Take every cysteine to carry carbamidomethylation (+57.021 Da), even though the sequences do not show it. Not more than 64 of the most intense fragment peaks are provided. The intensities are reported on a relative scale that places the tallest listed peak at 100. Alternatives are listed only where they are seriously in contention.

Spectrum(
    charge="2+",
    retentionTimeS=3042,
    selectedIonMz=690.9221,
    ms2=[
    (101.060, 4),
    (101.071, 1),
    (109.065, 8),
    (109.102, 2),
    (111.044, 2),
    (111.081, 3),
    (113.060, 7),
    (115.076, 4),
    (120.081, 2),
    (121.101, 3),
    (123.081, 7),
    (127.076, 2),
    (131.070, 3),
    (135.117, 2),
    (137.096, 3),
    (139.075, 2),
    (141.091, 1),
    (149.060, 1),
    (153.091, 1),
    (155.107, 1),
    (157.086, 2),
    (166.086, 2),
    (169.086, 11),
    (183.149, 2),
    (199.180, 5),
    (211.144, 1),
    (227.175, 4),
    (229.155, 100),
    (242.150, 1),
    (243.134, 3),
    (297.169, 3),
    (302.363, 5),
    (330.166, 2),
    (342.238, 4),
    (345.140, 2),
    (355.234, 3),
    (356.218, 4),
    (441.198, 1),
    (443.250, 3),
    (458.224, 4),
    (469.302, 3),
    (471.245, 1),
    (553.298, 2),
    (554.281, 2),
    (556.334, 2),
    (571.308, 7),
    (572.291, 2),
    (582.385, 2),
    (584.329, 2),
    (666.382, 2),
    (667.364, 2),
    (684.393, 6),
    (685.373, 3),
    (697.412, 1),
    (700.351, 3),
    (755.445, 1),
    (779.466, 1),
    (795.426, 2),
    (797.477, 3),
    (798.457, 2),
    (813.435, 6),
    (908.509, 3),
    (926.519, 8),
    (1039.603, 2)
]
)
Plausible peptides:
1. LIQTDIIEILPL, 99%
Theoretical neutral mass: 1379.8276 Da
Error: +1.5 ppm
Intensity explained: 62%
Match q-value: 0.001
Peak identities:
101.07 → imm. Q
199.18 → a2
211.14 → y2-H2O
227.18 → b2
229.16 → y2
242.15 → int IQ
243.13 → int IE
330.17 → int TDI
342.24 → y3
345.14 → int QTD
355.23 → b3
356.22 → int IIE
443.25 → int TDII
458.22 → int IQTD
469.30 → int IIEI
471.25 → int DIIE
553.30 → b5-H2O
554.28 → b5-NH3
571.31 → b5
666.38 → b6-H2O
667.36 → b6-NH3
684.39 → b6
779.47 → b7-H2O
797.48 → b7
908.51 → b8-H2O
926.52 → b8
1039.60 → b9

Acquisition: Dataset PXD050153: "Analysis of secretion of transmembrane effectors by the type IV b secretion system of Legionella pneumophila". The material is from Legionella pneumophila. Proteolysis: trypsin. MS/MS on Q Exactive, fragmentation by HCD.